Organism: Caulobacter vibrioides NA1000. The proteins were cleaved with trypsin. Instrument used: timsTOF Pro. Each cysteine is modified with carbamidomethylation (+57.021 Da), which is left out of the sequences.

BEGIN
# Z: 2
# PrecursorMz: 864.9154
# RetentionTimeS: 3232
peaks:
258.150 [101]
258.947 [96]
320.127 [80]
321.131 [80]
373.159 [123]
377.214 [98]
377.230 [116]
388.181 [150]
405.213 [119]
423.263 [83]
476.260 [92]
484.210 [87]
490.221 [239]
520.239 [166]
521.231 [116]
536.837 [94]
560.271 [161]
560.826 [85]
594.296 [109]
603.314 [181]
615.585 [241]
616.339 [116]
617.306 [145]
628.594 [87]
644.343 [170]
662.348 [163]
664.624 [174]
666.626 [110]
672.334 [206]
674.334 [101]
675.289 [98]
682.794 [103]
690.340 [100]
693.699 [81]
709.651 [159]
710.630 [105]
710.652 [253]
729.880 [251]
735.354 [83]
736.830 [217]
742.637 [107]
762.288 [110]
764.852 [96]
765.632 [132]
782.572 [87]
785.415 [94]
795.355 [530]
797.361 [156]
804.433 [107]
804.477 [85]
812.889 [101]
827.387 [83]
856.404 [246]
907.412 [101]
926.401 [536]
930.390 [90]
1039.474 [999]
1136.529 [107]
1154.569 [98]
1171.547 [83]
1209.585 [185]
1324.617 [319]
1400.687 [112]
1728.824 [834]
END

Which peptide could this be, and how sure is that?
SIGFDGLLMSDDLSMK (99%)

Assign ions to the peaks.
258.15 = b3, 405.21 = b4, 520.24 = b5, 662.35 = a7, 672.33 = b7-H2O, 690.34 = b7, 764.85 = y14^2, 785.42 = b8-H2O, 795.36 = y7, 812.89 = y15-NH3^2, 856.40 = prec-NH3^2, 926.40 = y8, 1039.47 = y9, 1136.53 = b11, 1209.59 = y11, 1324.62 = y12, 1728.82 = prec

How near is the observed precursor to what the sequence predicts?
Compared with the calculated m/z (864.9128), the error amounts to +3.0 ppm.

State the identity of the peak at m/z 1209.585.
The identity of the m/z 1209.585 peak is y11: the last 11 residues (GLLMSDDLSMK), charge 1+.